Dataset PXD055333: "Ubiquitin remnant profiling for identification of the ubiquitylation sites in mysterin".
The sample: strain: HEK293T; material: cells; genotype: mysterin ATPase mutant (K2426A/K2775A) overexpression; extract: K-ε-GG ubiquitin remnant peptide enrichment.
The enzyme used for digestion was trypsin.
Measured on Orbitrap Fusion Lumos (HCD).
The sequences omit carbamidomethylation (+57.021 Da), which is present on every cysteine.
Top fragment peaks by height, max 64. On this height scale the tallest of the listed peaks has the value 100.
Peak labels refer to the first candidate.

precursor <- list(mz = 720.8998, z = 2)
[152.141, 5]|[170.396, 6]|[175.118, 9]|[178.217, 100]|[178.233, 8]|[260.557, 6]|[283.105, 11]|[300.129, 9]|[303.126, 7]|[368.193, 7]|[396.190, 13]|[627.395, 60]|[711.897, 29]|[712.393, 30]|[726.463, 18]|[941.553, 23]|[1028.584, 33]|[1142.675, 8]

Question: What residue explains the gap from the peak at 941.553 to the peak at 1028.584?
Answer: They sit 87.031 apart, and that matches serine (S) (residue mass 87.032).

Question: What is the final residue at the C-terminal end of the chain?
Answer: Arginine, i.e. R.

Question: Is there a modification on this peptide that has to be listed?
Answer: Yes. Modification list: a diglycine remnant of ubiquitin on K11.

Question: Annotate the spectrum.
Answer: y1 175.118; b3-NH3 283.105; b3 300.129; b4-NH3 396.190; y4 627.395; precursor-H2O^2 711.897; precursor-NH3^2 712.393; y5 726.463; y7 941.553; y8 1028.584

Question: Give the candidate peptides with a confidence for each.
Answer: QGNLSSQVPLK[GG]R
Confidence in the match: almost certain, 99%
Other contenders: -

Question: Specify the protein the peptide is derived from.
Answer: DNA-dependent protein kinase catalytic subunit (PRKDC, P78527), residues 3148 to 3159.

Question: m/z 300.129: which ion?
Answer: mz=300.129; ion=b3; description=the first 3 residues (QGN), charge 1+